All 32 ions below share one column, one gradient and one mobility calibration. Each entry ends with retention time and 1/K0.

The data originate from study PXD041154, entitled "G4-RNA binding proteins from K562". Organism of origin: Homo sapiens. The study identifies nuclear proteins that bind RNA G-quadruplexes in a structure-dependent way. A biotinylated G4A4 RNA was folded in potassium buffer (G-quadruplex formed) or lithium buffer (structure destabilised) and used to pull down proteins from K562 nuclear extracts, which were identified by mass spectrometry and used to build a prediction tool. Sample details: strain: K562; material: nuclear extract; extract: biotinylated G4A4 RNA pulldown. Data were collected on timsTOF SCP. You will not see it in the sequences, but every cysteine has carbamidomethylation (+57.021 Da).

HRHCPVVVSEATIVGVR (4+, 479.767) RT 17.6 min; 1/K0 = 0.792
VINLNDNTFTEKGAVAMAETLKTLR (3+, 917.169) RT 39.1 min; 1/K0 = 1.156
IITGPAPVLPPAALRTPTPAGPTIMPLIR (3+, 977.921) RT 38.1 min; 1/K0 = 1.167
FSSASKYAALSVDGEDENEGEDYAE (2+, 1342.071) RT 25.5 min; 1/K0 = 1.250
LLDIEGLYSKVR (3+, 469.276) RT 31.9 min; 1/K0 = 0.799
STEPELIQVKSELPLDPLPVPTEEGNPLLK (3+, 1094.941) RT 40.7 min; 1/K0 = 1.042
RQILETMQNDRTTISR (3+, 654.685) RT 17.0 min; 1/K0 = 0.888
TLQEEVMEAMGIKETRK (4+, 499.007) RT 33.5 min; 1/K0 = 0.749
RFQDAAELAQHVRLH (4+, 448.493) RT 21.6 min; 1/K0 = 0.744
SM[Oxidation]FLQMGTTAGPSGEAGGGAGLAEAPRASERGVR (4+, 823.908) RT 22.9 min; 1/K0 = 1.036
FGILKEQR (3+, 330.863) RT 16.5 min; 1/K0 = 0.681
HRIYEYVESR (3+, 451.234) RT 14.8 min; 1/K0 = 0.766
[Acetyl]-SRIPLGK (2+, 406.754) RT 16.2 min; 1/K0 = 0.754
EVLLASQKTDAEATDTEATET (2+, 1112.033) RT 19.8 min; 1/K0 = 1.164
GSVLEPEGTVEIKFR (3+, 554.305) RT 26.8 min; 1/K0 = 0.850
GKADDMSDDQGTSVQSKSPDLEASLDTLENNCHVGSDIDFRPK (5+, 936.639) RT 30.0 min; 1/K0 = 1.079
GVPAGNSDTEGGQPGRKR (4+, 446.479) RT 6.5 min; 1/K0 = 0.722
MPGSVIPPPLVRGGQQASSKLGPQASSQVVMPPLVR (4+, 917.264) RT 31.4 min; 1/K0 = 1.054
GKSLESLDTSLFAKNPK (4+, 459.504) RT 23.6 min; 1/K0 = 0.788
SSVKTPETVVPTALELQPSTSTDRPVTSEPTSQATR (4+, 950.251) RT 24.8 min; 1/K0 = 1.065
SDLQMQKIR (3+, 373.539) RT 14.1 min; 1/K0 = 0.691
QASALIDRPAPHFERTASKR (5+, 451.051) RT 13.7 min; 1/K0 = 0.827
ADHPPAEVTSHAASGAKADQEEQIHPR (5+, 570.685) RT 12.0 min; 1/K0 = 0.852
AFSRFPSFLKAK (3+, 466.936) RT 24.0 min; 1/K0 = 0.768
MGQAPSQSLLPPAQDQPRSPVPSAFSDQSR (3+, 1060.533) RT 26.9 min; 1/K0 = 1.024
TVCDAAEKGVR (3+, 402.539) RT 9.8 min; 1/K0 = 0.741
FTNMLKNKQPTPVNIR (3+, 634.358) RT 18.4 min; 1/K0 = 0.902
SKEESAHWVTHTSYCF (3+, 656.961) RT 21.4 min; 1/K0 = 0.822
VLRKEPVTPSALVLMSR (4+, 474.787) RT 24.3 min; 1/K0 = 0.833
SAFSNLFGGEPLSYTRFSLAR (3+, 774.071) RT 41.1 min; 1/K0 = 0.989
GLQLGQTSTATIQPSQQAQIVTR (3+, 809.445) RT 25.2 min; 1/K0 = 0.941
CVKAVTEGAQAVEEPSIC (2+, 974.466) RT 21.7 min; 1/K0 = 1.079